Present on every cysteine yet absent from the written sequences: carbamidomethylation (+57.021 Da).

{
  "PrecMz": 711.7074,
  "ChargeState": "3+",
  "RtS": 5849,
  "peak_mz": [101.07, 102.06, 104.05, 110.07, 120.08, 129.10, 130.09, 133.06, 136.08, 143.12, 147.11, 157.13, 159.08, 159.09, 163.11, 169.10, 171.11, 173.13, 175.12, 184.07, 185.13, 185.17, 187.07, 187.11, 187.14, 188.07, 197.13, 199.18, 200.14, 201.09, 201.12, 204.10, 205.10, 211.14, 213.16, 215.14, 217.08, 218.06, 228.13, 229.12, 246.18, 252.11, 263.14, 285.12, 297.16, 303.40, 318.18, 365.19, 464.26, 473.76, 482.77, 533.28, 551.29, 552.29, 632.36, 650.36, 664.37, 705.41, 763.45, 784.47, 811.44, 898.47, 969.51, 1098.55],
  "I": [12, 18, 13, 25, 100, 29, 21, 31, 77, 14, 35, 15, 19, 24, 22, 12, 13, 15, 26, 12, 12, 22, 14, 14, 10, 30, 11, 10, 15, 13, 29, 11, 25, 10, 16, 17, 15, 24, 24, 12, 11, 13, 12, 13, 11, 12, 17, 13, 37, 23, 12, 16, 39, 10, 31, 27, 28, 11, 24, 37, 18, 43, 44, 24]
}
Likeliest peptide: GGHLVSVLNSAEASFLSSMVK, 0.99
Theoretical neutral mass: 2132.0936 Da
Precursor mass error: +3.2 ppm
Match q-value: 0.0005
From protein: Regenerating islet-derived protein 3-beta (Reg3b, P35230)
Position in protein: 73-93
Taxon: Mus musculus
Precursor neutral mass: 2132.100 Da
Cleavage: one end was not made by the enzyme
Stretches of unproven order: G1-H3, N9-S10, L16-M19
What each peak is: y1 at 147.11, y2 at 246.18, y6 at 664.37, y7 at 811.44, y8 at 898.47, y9 at 969.51, y10 at 1098.55, b3 at 252.11, b4 at 365.19, b5 at 464.26, b6 at 551.29, b7 at 650.36, b8 at 763.45, b10²⁺ at 482.77, y1-H2O at 129.10, y1-NH3 at 130.09, b6-H2O at 533.28, b7-H2O at 632.36, b10-H2O²⁺ at 473.76, int. SA at 159.08, int. VS-H2O at 169.10, int. LS-CO at 173.13, int. LV-CO at 185.17, int. VS at 187.11, int. LN-CO at 200.14, int. AE at 201.09, int. LS at 201.12, int. LV at 213.16, int. LN at 228.13, imm. E at 102.06, imm. M at 104.05, imm. H at 110.07, imm. F at 120.08

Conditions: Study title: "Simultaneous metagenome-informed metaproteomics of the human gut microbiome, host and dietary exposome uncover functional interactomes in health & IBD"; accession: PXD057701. The study covers Homo sapiens and Mus musculus. The peptides result from digestion with trypsin. Method used for fragmentation: HCD.